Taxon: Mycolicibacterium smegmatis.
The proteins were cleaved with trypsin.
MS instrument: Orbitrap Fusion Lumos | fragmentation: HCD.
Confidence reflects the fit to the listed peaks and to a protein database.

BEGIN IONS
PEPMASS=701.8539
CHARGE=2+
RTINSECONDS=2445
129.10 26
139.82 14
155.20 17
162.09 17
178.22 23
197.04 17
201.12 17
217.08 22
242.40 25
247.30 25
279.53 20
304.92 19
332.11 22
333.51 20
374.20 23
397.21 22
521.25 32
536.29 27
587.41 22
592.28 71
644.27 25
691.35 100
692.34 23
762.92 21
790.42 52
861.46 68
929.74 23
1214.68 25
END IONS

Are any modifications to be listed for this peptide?
Yes. On the peptide: carbamidomethylation on C12.

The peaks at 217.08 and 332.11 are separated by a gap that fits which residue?
The separation is 115.03, consistent with aspartate (D) at residue mass 115.03.

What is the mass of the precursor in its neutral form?
From (m/z − 1.00728) × 2 we get 1401.693 Da.

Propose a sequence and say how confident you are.
1) TDDPIAVVAVSC(cam)R, 99%

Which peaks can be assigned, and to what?
217.08 (b2) | 332.11 (b3) | 397.21 (DPIA internal) | 521.25 (y4) | 536.29 (y10++) | 592.28 (y5) | 691.35 (y6) | 790.42 (y7) | 861.46 (y8)